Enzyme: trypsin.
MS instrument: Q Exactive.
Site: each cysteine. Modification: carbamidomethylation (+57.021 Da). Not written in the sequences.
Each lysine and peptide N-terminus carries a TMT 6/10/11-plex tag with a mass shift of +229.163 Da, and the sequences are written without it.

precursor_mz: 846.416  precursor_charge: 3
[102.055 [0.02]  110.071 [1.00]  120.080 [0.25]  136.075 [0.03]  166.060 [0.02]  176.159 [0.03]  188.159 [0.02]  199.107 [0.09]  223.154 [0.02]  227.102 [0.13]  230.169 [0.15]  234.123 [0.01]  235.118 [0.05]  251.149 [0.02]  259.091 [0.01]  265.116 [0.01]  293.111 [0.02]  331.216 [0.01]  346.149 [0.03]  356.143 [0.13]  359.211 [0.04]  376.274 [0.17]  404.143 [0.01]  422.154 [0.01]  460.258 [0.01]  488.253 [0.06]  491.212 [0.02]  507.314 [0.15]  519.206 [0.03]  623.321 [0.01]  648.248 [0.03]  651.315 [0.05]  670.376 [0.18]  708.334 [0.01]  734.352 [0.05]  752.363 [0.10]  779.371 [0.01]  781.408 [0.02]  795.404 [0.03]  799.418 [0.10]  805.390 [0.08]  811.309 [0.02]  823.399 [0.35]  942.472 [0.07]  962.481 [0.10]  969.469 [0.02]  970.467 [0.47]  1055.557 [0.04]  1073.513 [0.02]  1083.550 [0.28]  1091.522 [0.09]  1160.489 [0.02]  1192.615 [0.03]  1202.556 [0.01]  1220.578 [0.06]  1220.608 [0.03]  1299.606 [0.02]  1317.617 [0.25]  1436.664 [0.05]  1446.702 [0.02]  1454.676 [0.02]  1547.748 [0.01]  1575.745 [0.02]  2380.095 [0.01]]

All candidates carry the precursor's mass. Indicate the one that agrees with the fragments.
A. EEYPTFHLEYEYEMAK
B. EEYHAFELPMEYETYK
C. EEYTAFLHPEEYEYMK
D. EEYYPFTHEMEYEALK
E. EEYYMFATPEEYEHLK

Option C.

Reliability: 0.99
Marked peaks:
y1+	376.274
y2+	507.314
y3+	670.376
y4+	799.418
y5+	962.481
y6+	1091.522
y8+	1317.617
y9+	1454.676
b1+	359.211
b2+	488.253
b3+	651.315
b4+	752.363
b5+	823.399
b6+	970.467
b7+	1083.550
b8+	1220.608
b10+	1446.702
b11+	1575.745
y4-H2O+	781.408
y6-H2O+	1073.513
y7-H2O+	1202.556
y8-H2O+	1299.606
y9-H2O+	1436.664
b4-H2O+	734.352
b5-H2O+	805.390
b11-H2O++	779.371
a1+	331.216
a2+	460.258
a3+	623.321
a5+	795.404
a6+	942.472
a7+	1055.557
a8+	1192.615
a11+	1547.748
PE-CO internal	199.107
LH-CO internal	223.154
PE internal	227.102
HP internal	235.118
LH internal	251.149
EE internal	259.091
YT internal	265.116
EY internal	293.111
PEE internal	356.143
EEY-H2O internal	404.143
EEY internal	422.154
PEEY internal	519.206
PEEYE internal	648.248
PEEYEY internal	811.309
immonium E	102.055
immonium H	110.071
immonium F	120.080
immonium Y	136.075
intact tag	230.169